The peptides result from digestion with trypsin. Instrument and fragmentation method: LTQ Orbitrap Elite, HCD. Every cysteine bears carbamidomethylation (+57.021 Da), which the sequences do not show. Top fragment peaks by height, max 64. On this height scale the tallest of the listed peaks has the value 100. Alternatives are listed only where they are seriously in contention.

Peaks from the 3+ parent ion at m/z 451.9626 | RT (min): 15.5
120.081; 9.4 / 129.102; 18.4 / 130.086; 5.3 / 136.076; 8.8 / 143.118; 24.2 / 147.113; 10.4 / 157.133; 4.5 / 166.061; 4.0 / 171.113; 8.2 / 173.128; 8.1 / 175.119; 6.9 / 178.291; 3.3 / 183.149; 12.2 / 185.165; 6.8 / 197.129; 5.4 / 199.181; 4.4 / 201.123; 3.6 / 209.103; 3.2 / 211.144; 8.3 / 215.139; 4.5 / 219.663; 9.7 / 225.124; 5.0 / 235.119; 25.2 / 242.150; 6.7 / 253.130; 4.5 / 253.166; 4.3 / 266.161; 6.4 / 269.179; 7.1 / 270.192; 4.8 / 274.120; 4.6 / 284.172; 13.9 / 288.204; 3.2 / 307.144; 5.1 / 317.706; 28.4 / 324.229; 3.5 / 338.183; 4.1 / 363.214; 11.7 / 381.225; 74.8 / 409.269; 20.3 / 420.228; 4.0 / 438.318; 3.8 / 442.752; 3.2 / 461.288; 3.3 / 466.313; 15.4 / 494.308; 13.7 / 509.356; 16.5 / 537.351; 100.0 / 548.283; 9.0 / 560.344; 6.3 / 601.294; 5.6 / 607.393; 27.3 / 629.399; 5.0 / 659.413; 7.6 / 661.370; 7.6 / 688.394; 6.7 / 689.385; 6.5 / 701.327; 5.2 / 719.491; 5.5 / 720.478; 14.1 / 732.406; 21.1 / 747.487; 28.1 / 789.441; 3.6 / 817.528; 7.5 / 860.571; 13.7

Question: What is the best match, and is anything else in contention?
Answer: IRPVAPLLIPHK, 99%

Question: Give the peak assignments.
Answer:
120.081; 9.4 ? / 129.102; 18.4 y1-H2O / 130.086; 5.3 y1-NH3 / 136.076; 8.8 ? / 143.118; 24.2 int(VA-CO) / 147.113; 10.4 y1 / 157.133; 4.5 ? / 166.061; 4.0 ? / 171.113; 8.2 int(VA) / 173.128; 8.1 ? / 175.119; 6.9 b3-H2O^2+ / 178.291; 3.3 ? / 183.149; 12.2 int(PL-CO) / 185.165; 6.8 ? / 197.129; 5.4 int(PV) / 199.181; 4.4 ? / 201.123; 3.6 ? / 209.103; 3.2 ? / 211.144; 8.3 int(PL) / 215.139; 4.5 ? / 219.663; 9.7 ? / 225.124; 5.0 ? / 235.119; 25.2 int(PH) / 242.150; 6.7 ? / 253.130; 4.5 ? / 253.166; 4.3 b2-NH3 / 266.161; 6.4 y2-H2O / 269.179; 7.1 b5^2+ / 270.192; 4.8 b2 / 274.120; 4.6 ? / 284.172; 13.9 y2 / 288.204; 3.2 ? / 307.144; 5.1 ? / 317.706; 28.4 b6^2+ / 324.229; 3.5 int(PLL) / 338.183; 4.1 ? / 363.214; 11.7 y3-H2O / 381.225; 74.8 y3 / 409.269; 20.3 y7^2+ / 420.228; 4.0 ? / 438.318; 3.8 a4 / 442.752; 3.2 ? / 461.288; 3.3 int(LIPH) / 466.313; 15.4 b4 / 494.308; 13.7 y4 / 509.356; 16.5 a5 / 537.351; 100.0 b5 / 548.283; 9.0 ? / 560.344; 6.3 ? / 601.294; 5.6 ? / 607.393; 27.3 y5 / 629.399; 5.0 ? / 659.413; 7.6 ? / 661.370; 7.6 ? / 688.394; 6.7 ? / 689.385; 6.5 ? / 701.327; 5.2 ? / 719.491; 5.5 a7 / 720.478; 14.1 y6 / 732.406; 21.1 ? / 747.487; 28.1 b7 / 789.441; 3.6 ? / 817.528; 7.5 y7 / 860.571; 13.7 b8

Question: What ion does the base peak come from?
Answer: The ion b5 gives the peak at m/z 537.351; it corresponds to the first 5 residues (IRPVA), charge 1+.

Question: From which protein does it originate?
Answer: Steroid 17-alpha-hydroxylase/17,20 lyase (Cyp17a1, P27786), residues 362 to 373.

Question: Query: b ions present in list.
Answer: b2, b4, b5, b6, b7 and b8.

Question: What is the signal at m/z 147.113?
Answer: The peak at m/z 147.113 is the ion y1, which here means the last residue (K), charge 1+.